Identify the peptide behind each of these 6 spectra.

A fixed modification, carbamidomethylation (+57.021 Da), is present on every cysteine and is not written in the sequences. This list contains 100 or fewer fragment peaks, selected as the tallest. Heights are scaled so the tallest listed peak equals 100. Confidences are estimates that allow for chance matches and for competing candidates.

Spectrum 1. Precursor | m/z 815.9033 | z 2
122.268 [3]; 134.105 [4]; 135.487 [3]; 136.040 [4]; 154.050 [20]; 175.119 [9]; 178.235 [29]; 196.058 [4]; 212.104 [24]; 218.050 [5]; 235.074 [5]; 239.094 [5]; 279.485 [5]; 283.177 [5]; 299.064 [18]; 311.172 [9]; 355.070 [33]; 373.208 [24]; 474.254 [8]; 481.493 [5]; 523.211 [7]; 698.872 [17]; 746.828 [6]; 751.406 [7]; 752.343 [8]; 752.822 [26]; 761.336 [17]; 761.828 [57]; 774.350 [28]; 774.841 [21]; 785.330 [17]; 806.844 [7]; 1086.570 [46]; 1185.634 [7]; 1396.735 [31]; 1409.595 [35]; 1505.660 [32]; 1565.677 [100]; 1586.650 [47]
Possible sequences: {"SM[Oxidation]PNVSSEPIVTPEK": 0.90}
Modified residues: oxidation on M2
Molecular formula: C69H115N17O26S
Share of listed intensity explained: 19%
From protein: Uncharacterized protein LOC113508755 (LOC113508755, A0A7E5X536)
Protein positions: 445-459
Precursor neutral mass: 1629.792 Da
Fragment matches: 373.208 y3; 474.254 y4; 1086.570 y10; 1185.634 y11; 1396.735 y13; 698.872 y13++; 235.074 b2

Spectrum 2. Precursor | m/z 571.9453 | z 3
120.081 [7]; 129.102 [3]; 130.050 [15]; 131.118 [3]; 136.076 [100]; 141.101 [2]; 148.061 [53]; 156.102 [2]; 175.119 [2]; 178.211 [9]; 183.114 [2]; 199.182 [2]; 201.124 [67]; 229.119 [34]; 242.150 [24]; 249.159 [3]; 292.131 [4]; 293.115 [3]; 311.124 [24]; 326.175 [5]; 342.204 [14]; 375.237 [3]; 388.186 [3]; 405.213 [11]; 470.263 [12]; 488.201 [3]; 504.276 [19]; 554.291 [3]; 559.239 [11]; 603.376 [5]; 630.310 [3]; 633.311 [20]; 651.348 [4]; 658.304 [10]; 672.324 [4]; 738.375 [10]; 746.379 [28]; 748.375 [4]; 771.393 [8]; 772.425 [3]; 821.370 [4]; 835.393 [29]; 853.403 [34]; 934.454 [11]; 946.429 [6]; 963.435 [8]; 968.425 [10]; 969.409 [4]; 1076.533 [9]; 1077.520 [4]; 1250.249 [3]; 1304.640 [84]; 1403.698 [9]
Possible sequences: {"DIIQYIADKEDVYE": 0.99}
Modified residues: none
Molecular formula: C77H116N16O28
Share of listed intensity explained: 62%
From protein: Acyl carrier protein (LOC113501740, A0A7E5WDL5)
Protein positions: 142-155
Precursor neutral mass: 1712.814 Da
Fragment matches: 148.061 y1; 311.124 y2; 968.425 y8; 229.119 b2; 342.204 b3; 470.263 b4; 1304.640 b11; 1403.698 b12; 130.050 y1-H2O; 293.115 y2-H2O; 201.124 a2; 242.150 IQ internal; 292.131 QY internal; 405.213 IQY internal; 488.201 DKED internal; 136.076 imm Y

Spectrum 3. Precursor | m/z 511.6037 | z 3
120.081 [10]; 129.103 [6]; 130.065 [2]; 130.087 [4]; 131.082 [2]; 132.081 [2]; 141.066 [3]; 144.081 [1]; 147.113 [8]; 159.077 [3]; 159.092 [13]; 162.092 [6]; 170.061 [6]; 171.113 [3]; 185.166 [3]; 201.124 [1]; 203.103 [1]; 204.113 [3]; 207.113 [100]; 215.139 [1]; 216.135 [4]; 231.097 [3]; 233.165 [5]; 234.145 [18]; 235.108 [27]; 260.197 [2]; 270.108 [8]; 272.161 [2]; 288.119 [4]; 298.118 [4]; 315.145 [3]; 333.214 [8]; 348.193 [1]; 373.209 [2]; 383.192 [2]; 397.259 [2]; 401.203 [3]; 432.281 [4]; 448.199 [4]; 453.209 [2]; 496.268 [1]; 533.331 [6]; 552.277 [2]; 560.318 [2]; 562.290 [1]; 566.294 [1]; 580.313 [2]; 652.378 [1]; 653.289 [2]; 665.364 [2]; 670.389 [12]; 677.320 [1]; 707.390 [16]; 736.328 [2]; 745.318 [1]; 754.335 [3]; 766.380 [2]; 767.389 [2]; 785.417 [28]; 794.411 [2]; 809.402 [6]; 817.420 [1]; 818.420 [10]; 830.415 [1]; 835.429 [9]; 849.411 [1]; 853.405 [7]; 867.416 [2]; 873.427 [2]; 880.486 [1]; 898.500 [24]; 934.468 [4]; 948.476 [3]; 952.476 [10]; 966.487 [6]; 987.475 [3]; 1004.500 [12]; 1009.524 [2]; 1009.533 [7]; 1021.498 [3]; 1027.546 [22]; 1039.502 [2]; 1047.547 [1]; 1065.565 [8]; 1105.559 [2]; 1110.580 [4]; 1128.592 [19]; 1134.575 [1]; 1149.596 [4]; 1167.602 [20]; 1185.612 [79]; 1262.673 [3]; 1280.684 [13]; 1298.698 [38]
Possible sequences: {"SFIGTEIDHTVVSK": 0.99}
Modified residues: none
Molecular formula: C68H109N17O23
Share of listed intensity explained: 71%
From protein: Nesprin-1-like isoform X1 (LOC113497210, A0A7E5VVT2)
Protein positions: 12804-12817
Precursor neutral mass: 1531.789 Da
Fragment matches: 147.113 y1; 234.145 y2; 333.214 y3; 432.281 y4; 533.331 y5; 670.389 y6; 785.417 y7; 898.500 y8; 1027.546 y9; 1128.592 y10; 1185.612 y11; 1298.698 y12; 235.108 b2; 348.193 b3; 129.103 y1-H2O; 130.087 y1-NH3; 216.135 y2-H2O; 652.378 y6-H2O; 880.486 y8-H2O; 1009.533 y9-H2O; 1110.580 y10-H2O; 1167.602 y11-H2O; 1280.684 y12-H2O; 207.113 a2; 131.082 GT-CO internal; 141.066 GT-H2O internal; 159.077 GT internal; 171.113 IG internal; 201.124 TV internal; 203.103 TE-CO internal; 231.097 TE internal; 270.108 GTE-H2O internal; 272.161 IGT internal; 288.119 GTE internal; 401.203 IGTE internal; 453.209 DHTV internal; 120.081 imm F

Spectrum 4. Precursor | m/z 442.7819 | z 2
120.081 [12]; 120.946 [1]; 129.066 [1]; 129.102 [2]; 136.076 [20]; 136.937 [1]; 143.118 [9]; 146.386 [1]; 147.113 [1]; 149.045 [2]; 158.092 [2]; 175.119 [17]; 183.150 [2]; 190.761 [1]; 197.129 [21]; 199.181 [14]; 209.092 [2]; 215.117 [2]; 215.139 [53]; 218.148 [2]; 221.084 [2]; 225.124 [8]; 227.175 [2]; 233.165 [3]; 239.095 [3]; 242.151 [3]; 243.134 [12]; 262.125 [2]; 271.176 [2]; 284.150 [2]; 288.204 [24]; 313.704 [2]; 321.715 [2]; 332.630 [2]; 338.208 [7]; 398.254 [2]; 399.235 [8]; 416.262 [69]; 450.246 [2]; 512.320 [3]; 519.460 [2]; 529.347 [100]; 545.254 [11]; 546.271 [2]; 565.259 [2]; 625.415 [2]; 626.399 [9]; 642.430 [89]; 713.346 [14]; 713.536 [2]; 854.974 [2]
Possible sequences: {"ELLLQLR": 0.95}
Modified residues: none
Molecular formula: C40H73N11O11
Share of listed intensity explained: 74%
Precursor neutral mass: 883.549 Da
Fragment matches: 175.119 y1; 288.204 y2; 416.262 y3; 529.347 y4; 642.430 y5; 243.134 b2; 158.092 y1-NH3; 271.176 y2-NH3; 398.254 y3-H2O; 399.235 y3-NH3; 512.320 y4-NH3; 225.124 b2-H2O; 338.208 b3-H2O; 215.139 a2; 199.181 LL-CO internal; 227.175 LL internal; 242.151 LQ internal

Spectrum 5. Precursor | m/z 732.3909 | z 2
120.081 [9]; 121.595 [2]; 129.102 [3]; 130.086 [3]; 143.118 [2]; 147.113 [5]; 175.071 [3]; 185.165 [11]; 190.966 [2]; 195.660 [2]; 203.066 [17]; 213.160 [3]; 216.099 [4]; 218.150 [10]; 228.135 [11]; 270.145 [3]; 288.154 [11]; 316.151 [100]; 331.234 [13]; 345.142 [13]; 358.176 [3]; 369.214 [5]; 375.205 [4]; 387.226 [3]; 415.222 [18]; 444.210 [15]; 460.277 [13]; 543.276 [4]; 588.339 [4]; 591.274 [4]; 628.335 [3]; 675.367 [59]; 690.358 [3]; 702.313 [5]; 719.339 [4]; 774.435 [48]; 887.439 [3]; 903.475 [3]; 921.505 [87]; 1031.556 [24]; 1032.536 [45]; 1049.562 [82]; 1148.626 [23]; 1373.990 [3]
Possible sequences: {"SDLVQFVSQELAK": 0.99}
Modified residues: none
Molecular formula: C65H106N16O22
Share of listed intensity explained: 93%
From protein: Electron transfer flavoprotein subunit alpha (LOC113501681, A0A7E5WDD3)
Protein positions: 194-206
Precursor neutral mass: 1462.767 Da
Fragment matches: 147.113 y1; 218.150 y2; 331.234 y3; 460.277 y4; 588.339 y5; 675.367 y6; 774.435 y7; 921.505 y8; 1049.562 y9; 1148.626 y10; 203.066 b2; 316.151 b3; 415.222 b4; 543.276 b5; 129.102 y1-H2O; 130.086 y1-NH3; 1031.556 y9-H2O; 1032.536 y9-NH3; 175.071 a2; 288.154 a3; 387.226 a4; 185.165 LV-CO internal; 213.160 LV internal; 216.099 SQ internal; 228.135 VQ internal; 345.142 SQE internal; 375.205 VQF internal; 444.210 VSQE internal; 120.081 imm F

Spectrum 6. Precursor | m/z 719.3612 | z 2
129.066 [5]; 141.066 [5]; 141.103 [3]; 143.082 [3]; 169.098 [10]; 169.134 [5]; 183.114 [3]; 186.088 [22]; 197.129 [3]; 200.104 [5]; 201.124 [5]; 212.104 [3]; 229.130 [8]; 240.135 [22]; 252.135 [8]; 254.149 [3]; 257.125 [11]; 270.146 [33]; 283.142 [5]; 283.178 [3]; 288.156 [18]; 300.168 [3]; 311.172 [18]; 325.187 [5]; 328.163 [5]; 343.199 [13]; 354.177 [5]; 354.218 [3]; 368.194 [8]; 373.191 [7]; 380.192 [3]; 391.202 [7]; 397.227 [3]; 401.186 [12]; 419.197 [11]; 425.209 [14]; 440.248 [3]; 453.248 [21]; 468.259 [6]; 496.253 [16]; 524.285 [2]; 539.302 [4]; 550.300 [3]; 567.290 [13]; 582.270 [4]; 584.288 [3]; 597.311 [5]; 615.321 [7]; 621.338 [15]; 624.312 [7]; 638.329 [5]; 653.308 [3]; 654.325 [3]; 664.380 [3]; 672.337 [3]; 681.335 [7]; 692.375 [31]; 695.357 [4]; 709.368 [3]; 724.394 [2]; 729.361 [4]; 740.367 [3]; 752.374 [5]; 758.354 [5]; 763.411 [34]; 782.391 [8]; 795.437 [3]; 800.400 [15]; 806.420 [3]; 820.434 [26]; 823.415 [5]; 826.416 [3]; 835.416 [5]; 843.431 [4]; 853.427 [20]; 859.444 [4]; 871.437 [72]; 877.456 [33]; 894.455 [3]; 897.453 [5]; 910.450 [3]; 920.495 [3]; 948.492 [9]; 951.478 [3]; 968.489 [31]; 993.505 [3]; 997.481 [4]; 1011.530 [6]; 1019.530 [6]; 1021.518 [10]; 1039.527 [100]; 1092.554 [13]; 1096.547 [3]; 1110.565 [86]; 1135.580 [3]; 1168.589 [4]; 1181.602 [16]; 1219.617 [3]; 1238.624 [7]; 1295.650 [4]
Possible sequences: {"QQAASCEYVLLR": 0.85}
Modified residues: only the fixed ones
Molecular formula: C61H100N18O20S
Share of listed intensity explained: 24%
From protein: Fatty acid synthase (SFRICE_016610, A0A2H1WN88)
Protein positions: 1351-1362
Precursor neutral mass: 1436.708 Da
Fragment matches: 1039.527 y8; 1110.565 y9; 1181.602 y10; 257.125 b2; 328.163 b3; 1021.518 y8-H2O; 1092.554 y9-H2O; 229.130 a2; 300.168 a3

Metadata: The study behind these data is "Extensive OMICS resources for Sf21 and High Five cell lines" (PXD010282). Organisms in this study: Spodoptera frugiperda and Trichoplusia ni. Digestion enzyme: trypsin. Charge deconvolution was applied to those fragments whose charge was readable.